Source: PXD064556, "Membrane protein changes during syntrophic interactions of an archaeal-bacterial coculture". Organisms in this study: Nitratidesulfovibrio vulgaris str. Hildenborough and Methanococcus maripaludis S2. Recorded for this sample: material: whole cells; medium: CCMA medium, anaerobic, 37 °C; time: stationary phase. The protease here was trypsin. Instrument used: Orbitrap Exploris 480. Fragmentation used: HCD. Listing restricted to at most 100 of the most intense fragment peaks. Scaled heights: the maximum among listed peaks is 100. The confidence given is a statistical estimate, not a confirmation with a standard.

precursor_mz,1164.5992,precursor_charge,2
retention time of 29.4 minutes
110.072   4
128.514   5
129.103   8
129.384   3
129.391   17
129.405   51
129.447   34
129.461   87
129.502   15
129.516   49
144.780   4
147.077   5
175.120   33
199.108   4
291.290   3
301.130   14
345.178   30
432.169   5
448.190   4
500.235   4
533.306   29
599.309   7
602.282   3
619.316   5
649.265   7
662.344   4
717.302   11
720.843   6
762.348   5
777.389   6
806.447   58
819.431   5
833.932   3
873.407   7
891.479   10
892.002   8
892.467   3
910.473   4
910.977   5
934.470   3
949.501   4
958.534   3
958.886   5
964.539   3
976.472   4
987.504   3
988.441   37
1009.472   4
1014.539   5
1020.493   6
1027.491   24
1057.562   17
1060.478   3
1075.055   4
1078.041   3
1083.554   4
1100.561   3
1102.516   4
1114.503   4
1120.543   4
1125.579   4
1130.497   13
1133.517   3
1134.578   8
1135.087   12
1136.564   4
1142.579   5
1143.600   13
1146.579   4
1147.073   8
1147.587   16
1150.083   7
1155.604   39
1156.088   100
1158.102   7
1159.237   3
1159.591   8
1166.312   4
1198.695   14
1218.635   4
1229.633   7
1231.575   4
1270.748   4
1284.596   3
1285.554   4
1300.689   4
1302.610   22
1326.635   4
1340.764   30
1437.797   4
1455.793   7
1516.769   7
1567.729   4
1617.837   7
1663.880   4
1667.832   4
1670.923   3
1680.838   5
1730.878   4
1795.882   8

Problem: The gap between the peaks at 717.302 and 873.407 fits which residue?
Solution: That is a gap of 156.105, so it matches arginine (R) (residue mass 156.101).

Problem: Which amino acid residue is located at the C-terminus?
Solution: Arginine (R).

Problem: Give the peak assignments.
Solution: imm H (110.072), y1 (175.120), b2 (301.130), b3 (432.169), y5 (533.306), b5 (602.282), y6 (662.344), b6 (717.302), b13²⁺ (720.843), b14²⁺ (777.389), y15²⁺ (806.447), b15²⁺ (833.932), b7 (873.407), b18-H2O²⁺ (976.472), b8 (988.441), y19²⁺ (1014.539), a10 (1102.516), b10 (1130.497), prec-H2O²⁺ (1155.604), prec-NH3²⁺ (1156.088), y11 (1198.695), b12 (1326.635), y13 (1340.764), y14-H2O (1437.797), y14 (1455.793), b16 (1795.882)

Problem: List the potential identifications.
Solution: YHMGIDRDAAPVNLIESSAIR
Confidence in the match: almost certain